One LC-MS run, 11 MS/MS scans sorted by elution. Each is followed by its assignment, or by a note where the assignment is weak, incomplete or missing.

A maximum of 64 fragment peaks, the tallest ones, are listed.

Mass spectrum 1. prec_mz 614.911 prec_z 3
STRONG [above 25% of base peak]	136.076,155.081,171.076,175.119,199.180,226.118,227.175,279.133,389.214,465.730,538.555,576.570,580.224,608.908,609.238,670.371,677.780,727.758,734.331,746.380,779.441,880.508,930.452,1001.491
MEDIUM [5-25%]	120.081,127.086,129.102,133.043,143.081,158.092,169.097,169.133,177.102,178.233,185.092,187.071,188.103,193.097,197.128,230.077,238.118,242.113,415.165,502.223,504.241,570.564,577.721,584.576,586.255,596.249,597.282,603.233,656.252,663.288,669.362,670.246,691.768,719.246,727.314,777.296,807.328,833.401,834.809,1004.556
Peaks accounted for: 175.119: y1 +R, 389.214: y3 +VD, 504.241: y4 +D, 577.721: y10++, 677.780: y12++ +TV, 727.314: y13++ +V, 807.328: y14++ +C(+57.02), 538.555: y14+++, 576.570: y15+++ +N, 230.077: b2 +DN, 158.092: y1-NH3, 608.908: precursor-H2O+++, 609.238: precursor-NH3+++, 133.043: immonium C(cam)
Interpretation: DNC(+57.02)VTVPNSGQEDVDR plus a calcium ion in place of two protons (+37.947 Da), site not determined (about even, 40%); alternatively none of these (about even, 60%)

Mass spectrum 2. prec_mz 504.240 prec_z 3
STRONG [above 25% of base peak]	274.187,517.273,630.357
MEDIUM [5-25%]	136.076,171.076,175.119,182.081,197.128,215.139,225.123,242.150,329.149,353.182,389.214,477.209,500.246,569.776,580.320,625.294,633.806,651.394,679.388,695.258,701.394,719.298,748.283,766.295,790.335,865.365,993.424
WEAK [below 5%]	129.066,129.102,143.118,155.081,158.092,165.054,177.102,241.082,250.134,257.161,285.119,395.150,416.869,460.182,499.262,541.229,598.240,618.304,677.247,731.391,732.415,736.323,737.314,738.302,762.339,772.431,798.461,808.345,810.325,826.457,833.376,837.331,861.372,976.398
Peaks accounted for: 175.119: y1 +R, 274.187: y2 +V, 389.214: y3 +D, 517.273: y4 +Q, 630.357: y5 +L, 701.394: y6 +A, 772.431: y7 +A, 395.150: b3 +E(+23.96)LQ, 810.325: b7, 158.092: y1-NH3, 257.161: y2-NH3, 499.262: y4-H2O, 500.246: y4-NH3, 250.134: y4-H2O++, 242.150: int. LQ
Interpretation: ELQETNAALQDVR with an aluminium ion in place of three protons (+23.958 Da); the site is not settled (highly likely, 90%)

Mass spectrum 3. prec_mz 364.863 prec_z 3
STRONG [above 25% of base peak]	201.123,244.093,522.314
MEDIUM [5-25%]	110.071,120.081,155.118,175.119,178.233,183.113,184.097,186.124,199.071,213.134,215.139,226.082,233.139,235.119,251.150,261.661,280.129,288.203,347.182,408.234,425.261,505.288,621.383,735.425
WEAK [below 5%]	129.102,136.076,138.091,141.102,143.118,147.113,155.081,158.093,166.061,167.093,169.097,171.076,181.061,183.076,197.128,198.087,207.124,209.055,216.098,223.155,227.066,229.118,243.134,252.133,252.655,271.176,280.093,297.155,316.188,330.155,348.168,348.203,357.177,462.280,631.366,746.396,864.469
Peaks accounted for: 175.119: y1 +R, 288.203: y2 +L, 425.261: y3 +H, 213.134: y3++, 522.314: y4 +P, 261.661: y4++, 621.383: y5 +V, 735.425: y6 +N, 864.469: y7 +E, 229.118: b2 +DL, 158.093: y1-NH3, 271.176: y2-NH3, 408.234: y3-NH3, 505.288: y4-NH3, 201.123: a2, 197.128: int. VP, 207.124: int. PH-CO, 215.139: int. LE-CO, 216.098: int. EN-CO, 223.155: int. HL-CO, 226.082: int. EN-H2O, 235.119: int. PH, 243.134: int. LE, 244.093: int. EN, 251.150: int. HL, 348.203: int. PHL, 357.177: int. LEN, 110.071: immonium H
Interpretation: DLENVPHLR (almost certain, 99%)

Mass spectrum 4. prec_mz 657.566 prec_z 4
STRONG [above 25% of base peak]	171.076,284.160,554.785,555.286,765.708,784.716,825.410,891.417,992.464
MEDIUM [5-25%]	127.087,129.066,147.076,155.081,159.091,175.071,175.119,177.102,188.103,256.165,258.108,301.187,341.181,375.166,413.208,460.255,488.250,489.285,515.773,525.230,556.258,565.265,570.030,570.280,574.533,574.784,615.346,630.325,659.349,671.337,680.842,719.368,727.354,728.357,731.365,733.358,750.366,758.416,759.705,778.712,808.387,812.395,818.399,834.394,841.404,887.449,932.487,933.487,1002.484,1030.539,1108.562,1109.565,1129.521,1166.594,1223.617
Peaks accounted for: 175.119: y1 +R, 719.368: y6, 834.394: y7 +D, 891.417: y8 +G, 992.464: y9 +T, 1129.521: y10 +H, 565.265: y10++, 750.366: y13++ +ALW, 671.337: y17+++, 733.358: y19+++ +GE, 765.708: y20+++ +P, 784.716: y21+++ +G, 175.071: b2 +SS, 818.399: b15++, 258.108: b3-H2O, 556.258: b11-NH3++, 147.076: a2, 159.091: immonium W
Interpretation: SSTGPGEQLRN(+0.98)ALWHTGDTESQVR (more likely than not, 80%); alternatively SSTGPGEQ(+0.98)LRNALWHTGDTESQVR (less likely, 15%)
Positional isomers that this scan does not fully resolve.

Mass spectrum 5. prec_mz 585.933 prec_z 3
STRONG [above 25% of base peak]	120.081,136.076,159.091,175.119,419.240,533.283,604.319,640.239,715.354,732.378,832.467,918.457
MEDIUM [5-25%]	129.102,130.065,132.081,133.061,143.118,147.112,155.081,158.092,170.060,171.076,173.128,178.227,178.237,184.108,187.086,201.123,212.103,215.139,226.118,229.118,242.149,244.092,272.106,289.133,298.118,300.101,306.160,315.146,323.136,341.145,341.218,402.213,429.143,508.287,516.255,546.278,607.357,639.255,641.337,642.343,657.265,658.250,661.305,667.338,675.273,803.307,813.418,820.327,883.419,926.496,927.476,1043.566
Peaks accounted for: 175.119: y1 +R, 419.240: y3 +PF, 533.283: y4 +N, 604.319: y5 +A, 732.378: y6 +Q, 918.457: y7 +W, 675.273: b5, 158.092: y1-NH3, 402.213: y3-NH3, 516.255: y4-NH3, 715.354: y6-NH3, 300.101: b2-NH3, 429.143: b3-NH3, 657.265: b5-H2O, 658.250: b5-NH3, 820.327: b6-H2O, 289.133: a2, 184.108: int. NP-CO, 212.103: int. NP, 315.146: int. WQ, 120.081: immonium F, 136.076: immonium Y, 159.091: immonium W
Interpretation: QM(+57.02)EQTYWQANPFR (about even, 45%); alternatively (+57.02)-QMEQTYWQANPFR (less likely, 25%); alternatively none of these (less likely, 30%)
Positional isomers that this scan does not fully resolve.

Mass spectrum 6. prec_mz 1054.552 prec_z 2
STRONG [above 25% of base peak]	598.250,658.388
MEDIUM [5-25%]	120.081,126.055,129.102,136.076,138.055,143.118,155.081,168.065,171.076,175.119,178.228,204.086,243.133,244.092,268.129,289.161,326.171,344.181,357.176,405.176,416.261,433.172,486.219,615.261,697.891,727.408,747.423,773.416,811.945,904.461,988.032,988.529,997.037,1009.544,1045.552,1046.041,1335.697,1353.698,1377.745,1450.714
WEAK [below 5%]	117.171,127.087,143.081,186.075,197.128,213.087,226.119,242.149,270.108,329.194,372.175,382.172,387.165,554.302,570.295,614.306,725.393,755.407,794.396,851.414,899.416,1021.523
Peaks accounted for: 175.119: y1 +R, 416.261: y3 +QL, 658.388: y5 +LE, 773.416: y6 +N(+0.98), 697.891: y12++, 747.423: y13++ +V, 811.945: y14++ +E, 997.037: y17++ +QLE, 244.092: b2 +N(+0.98)Q, 357.176: b3 +L, 486.219: b4 +E, 615.261: b5 +E, 1335.697: b12, 1450.714: b13 +N(+0.98), 755.407: y6-H2O, 1009.544: y8-NH3, 1377.745: y12-NH3, 988.032: y17-H2O++, 988.529: y17-NH3++, 1045.552: precursor-H2O++, 1046.041: precursor-NH3++, 197.128: int. VP, 242.149: int. QL, 243.133: int. LE, 326.171: int. EVP, 372.175: int. LEE
Interpretation: N(+0.98)QLEEVPSALPRN(+0.98)LEQLR (almost certain, 98%)

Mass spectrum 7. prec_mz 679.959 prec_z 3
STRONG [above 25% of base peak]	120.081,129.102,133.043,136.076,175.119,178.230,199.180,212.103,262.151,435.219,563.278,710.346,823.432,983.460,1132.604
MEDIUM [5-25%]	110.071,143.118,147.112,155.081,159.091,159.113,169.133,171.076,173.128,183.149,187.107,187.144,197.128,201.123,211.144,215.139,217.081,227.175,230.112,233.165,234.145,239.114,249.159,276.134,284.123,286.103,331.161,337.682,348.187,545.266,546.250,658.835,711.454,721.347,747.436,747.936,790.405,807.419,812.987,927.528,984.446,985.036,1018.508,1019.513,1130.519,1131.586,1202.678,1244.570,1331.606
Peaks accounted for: 147.112: y1 +K, 234.145: y2 +S, 348.187: y3 +N, 435.219: y4 +S, 563.278: y5 +Q, 710.346: y6 +F, 823.432: y7 +L, 983.460: y8 +C(+57.02), 1130.519: y9 +F, 1244.570: y10 +N, 1331.606: y11 +S, 230.112: b2 +(+43.01)-SV, 331.161: b3 +T, 129.102: y1-H2O, 545.266: y5-H2O, 546.250: y5-NH3, 212.103: b2-H2O, 173.128: int. VT-CO, 201.123: int. VT, 217.081: int. TD, 276.134: int. FQ, 120.081: immonium F, 133.043: immonium C(cam)
Interpretation: (+43.01)-SVTDC(+57.02)TSNFC(+57.02)LFQSNSK (highly likely, 85%); alternatively none of these (less likely, 15%)

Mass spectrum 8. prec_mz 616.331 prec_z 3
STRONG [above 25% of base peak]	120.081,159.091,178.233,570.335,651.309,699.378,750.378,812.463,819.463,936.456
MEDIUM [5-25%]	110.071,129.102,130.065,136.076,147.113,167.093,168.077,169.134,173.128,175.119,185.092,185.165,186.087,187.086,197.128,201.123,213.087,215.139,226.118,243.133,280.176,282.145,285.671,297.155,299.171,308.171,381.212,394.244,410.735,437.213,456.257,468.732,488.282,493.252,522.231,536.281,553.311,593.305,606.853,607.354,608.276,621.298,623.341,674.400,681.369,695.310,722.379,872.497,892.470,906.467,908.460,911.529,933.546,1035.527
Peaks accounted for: 175.119: y1 +R, 570.335: y5, 285.671: y5++, 699.378: y6 +E, 812.463: y7 +I, 911.529: y8 +V, 308.171: b2 +H(+57.02)L, 437.213: b3 +E, 536.281: b4 +V, 651.309: b5 +D, 750.378: b6 +V, 936.456: b7 +W, 468.732: b7++, 1035.527: b8 +V, 456.257: y4-NH3, 553.311: y5-NH3, 681.369: y6-H2O, 167.093: a1, 280.176: a2, 722.379: a6, 908.460: a7, 186.087: int. QG, 215.139: int. LE-CO, 226.118: int. PQ, 243.133: int. LE, 299.171: int. QGL, 110.071: immonium H, 159.091: immonium W
Interpretation: H(+57.02)LEVDVWVIEPQGLR (about even, 55%); alternatively (+57.02)-HLEVDVWVIEPQGLR (less likely, 15%); alternatively none of these (less likely, 30%)
Positional isomers that this scan does not fully resolve.

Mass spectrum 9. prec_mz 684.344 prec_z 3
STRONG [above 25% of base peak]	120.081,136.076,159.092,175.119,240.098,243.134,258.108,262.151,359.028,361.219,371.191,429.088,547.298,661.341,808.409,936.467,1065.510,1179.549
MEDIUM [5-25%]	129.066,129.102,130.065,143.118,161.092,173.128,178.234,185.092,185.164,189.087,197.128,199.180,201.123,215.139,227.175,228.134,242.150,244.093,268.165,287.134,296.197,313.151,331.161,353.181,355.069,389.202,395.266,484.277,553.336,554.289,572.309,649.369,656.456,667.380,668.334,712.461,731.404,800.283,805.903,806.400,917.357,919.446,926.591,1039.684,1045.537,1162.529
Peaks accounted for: 175.119: y1 +R, 262.151: y2 +S, 361.219: y3 +V, 547.298: y4 +W, 661.341: y5 +N, 808.409: y6 +F, 936.467: y7 +Q, 1065.510: y8 +E, 1179.549: y9 +N, 189.087: b2 +TS, 389.202: b4 +SL, 919.446: y7-NH3, 1162.529: y9-NH3, 258.108: b3-H2O, 371.191: b4-H2O, 484.277: b5-H2O, 161.092: a2, 173.128: int. SL-CO, 199.180: int. LL-CO, 201.123: int. SL, 215.139: int. LE-CO, 227.175: int. LL, 228.134: int. LN, 242.150: int. QL, 243.134: int. LE, 244.093: int. NE, 120.081: immonium F, 159.092: immonium W
Interpretation: TSSLLEQLNEQFNWVSR (almost certain, 99%)

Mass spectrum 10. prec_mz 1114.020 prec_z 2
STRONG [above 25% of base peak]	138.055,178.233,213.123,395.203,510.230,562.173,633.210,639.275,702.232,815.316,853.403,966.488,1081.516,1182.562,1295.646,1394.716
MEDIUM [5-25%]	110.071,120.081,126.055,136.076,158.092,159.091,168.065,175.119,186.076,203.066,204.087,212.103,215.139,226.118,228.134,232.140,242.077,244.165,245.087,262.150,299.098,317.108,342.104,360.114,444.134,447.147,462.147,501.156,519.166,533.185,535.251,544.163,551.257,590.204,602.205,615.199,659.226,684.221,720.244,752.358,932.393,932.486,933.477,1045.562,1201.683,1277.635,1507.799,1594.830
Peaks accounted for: 175.119: y1 +R, 232.140: y2 +G, 395.203: y3 +Y, 510.230: y4 +D, 639.275: y5 +E, 752.358: y6 +L, 853.403: y7 +T, 966.488: y8 +L, 1081.516: y9 +D, 1182.562: y10 +T, 1295.646: y11 +I, 1394.716: y12 +V, 1507.799: y13 +L, 1594.830: y14 +S, 245.087: b3 +(+43.01)-GGS, 360.114: b4 +D, 447.147: b5 +S, 562.173: b6 +D, 633.210: b7 +A, 720.244: b8 +S, 932.393: b10 +LV, 158.092: y1-NH3, 1277.635: y11-H2O, 342.104: b4-H2O, 544.163: b6-H2O, 615.199: b7-H2O, 702.232: b8-H2O, 815.316: b9-H2O, 203.066: int. SD, 215.139: int. IT, 136.076: immonium Y
Interpretation: (+43.01)-GGSDSDASLVITDLTLEDYGR (highly likely, 85%); alternatively none of these (less likely, 15%)

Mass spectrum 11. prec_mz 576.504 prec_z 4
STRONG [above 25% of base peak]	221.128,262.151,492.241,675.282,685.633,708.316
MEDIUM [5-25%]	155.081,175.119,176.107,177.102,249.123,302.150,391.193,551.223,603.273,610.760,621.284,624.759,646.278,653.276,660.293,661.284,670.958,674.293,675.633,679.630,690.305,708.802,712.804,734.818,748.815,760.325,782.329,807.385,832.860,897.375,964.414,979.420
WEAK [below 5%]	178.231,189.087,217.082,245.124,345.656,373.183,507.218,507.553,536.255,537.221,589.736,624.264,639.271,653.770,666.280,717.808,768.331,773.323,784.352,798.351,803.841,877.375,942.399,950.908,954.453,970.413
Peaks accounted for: 175.119: y1 +R, 262.151: y2 +S, 391.193: y3 +E, 492.241: y4 +T, 621.284: y5 +E, 708.316: y6 +S, 807.385: y7 +V, 954.453: y8 +F, 589.736: y10++ +GE(+37.95), 646.278: y11++ +L, 760.325: y13++ +PM, 803.841: y14++ +S, 877.375: y15++ +F, 950.908: y16++ +F, 979.420: y17++ +G, 249.123: b2 +TF, 245.124: y2-NH3, 373.183: y3-H2O, 603.273: y5-H2O, 690.305: y6-H2O, 345.656: y6-H2O++, 942.399: y16-NH3++, 970.413: y17-H2O++, 221.128: a2, 155.081: int. PG, 189.087: int. SE-CO, 217.082: int. SE, 302.150: int. FPG
Interpretation: TFPGFFSPMLGEFVSETESR with a calcium ion in place of two protons (+37.947 Da); the site is not settled (highly likely, 90%)

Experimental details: The material is from Homo sapiens. Sample conditions: material: annulus fibrosus; treatment: ex vivo explant culture with heavy arginine and lysine in hypoxia (1% oxygen); time: 7 days; medium: arginine- and lysine-free alpha-MEM with 10% dialysed FBS, Arg6 and Lys4. Cleaved with trypsin. Acquisition: HCD on Orbitrap Fusion Lumos.